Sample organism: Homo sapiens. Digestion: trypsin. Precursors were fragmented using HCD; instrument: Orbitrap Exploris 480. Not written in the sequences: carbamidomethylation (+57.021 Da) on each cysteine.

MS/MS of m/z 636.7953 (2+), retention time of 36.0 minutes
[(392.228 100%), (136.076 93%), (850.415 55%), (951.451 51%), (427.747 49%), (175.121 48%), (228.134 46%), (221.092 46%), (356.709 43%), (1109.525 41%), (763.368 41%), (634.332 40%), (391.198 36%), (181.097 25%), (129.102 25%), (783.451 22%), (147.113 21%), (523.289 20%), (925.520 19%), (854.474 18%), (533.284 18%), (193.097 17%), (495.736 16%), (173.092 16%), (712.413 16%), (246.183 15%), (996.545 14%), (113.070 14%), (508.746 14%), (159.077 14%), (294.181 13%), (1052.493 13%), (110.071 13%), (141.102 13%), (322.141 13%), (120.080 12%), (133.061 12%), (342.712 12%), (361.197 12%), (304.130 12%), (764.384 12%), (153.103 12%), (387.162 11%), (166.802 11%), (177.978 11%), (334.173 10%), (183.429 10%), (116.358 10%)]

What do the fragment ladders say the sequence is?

Converting the precursor at m/z 636.7953 (2+) to neutral mass gives 1271.576 Da.

y series, read from the C-terminus, beginning at water plus a proton (19.018):
y1 175.121: +156.103 = R
y2 361.197: +186.076 = W
y4 533.284: +172.087 = tentatively A + T, order unknown
y5 634.332: +101.048 = T
y6 763.368: +129.036 = E
y7 850.415: +87.047 = S
y8 951.451: +101.036 = T
y9 1052.493: +101.042 = T
y10 1109.525: +57.032 = G
What remains between the final y ion and the whole peptide (MH+)? 163.06 = Y

b ions read from the N-terminal end; the starting point is a proton (1.007):
b2 221.092: +220.085 = tentatively G + Y, order unknown
b3 322.141: +101.049 = T

Combined: YGTTSET(172.087 Da)WR. These steps give only the mass of each gap.

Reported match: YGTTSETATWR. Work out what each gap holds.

AT weighs 172.085, for the gap of 172.087.
Calculated mass 1271.578 Da; observed 1271.576 Da.

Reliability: 99%
Interpreted peaks:
Imm-Y 136.076
internal-GT 159.077
internal-TA 173.092
y1 175.121
a2 193.097
b2 221.092
b3-H2O 304.130
b3 322.141
y2 361.197
y4 533.284
y5 634.332
y6 763.368
y7 850.415
y8 951.451
y9 1052.493
y10 1109.525